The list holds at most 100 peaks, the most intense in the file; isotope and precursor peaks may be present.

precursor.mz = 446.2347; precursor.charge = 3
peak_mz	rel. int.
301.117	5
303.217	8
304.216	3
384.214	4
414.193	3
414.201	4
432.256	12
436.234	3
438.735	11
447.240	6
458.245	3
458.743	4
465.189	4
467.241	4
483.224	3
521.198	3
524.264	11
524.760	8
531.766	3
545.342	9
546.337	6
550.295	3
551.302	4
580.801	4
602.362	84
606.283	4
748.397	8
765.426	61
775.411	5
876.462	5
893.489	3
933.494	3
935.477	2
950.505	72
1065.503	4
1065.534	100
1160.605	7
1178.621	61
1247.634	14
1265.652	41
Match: ASLDGQYGLEKR 0.99
Calculated mass: 1335.6783 Da | Precursor error: +3.0 ppm | Bond coverage: 10 of 11
Fragment matches:
internal DGQ	301.12
y(2)+	303.22
internal LDGQ	414.20
y(3)+	432.26
y(7)-NH3++	438.74
y(8)-NH3++	467.24
y(9)-H2O++	524.26
y(4)+	545.34
y(10)-H2O++	580.80
y(5)+	602.36
y(6)-NH3+	748.40
y(6)+	765.43
y(7)-NH3+	876.46
y(7)+	893.49
y(8)+	950.51
y(9)+	1065.53
y(10)-H2O+	1160.61
y(10)+	1178.62
y(11)-H2O+	1247.63
y(11)+	1265.65

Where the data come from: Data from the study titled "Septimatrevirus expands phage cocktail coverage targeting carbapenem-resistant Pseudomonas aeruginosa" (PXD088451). Cleavage enzyme: trypsin. The mass spectrometer used for acquisition was timsTOF HT.